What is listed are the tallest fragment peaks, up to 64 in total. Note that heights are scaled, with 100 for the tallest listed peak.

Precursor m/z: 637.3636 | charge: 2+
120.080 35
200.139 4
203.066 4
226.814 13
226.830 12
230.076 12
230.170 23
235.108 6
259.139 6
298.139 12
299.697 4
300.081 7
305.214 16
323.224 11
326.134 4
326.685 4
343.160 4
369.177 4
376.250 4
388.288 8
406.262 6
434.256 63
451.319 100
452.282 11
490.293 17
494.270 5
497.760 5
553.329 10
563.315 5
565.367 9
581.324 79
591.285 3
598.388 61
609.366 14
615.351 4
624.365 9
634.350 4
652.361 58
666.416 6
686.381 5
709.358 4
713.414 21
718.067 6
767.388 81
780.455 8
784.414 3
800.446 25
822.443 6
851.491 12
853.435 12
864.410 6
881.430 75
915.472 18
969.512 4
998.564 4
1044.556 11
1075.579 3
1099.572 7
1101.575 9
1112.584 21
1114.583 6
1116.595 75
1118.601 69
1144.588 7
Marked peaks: 494.270 is y4, 709.358 is y6 +TN, 822.443 is y7 +I, 452.282 is b1 +[TMTpro]-F, 565.367 is b2 +I, 666.416 is b3 +T, 780.455 is b4 +N, 851.491 is b5 +A, 998.564 is b6 +F, 259.139 is y2-NH3, 591.285 is y5-NH3, 120.080 is Imm-F, 305.214 is intact tag
Putative peptide: [TMTpro]-FITNAFTR, 90%
PTMs: a TMTpro tag on the N-terminus
Formula: C53[13C]7H93N13[15N]2O15
Share of listed intensity explained: 11%
Bond coverage: 6 of 7
Order taken from the database: T7-R8
Probable second peptide in the scan: [TMTpro]-EFADNLDSDFK[TMTpro] (3+), giving 451.319 is y1, 581.324 is b2, 598.388 is y2, 652.361 is b3, 713.414 is y3, 767.388 is b4, 800.446 is y4, 881.430 is b5, 915.472 is y5

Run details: Digestion of the proteins employed trypsin. Data acquired on Orbitrap Fusion Lumos.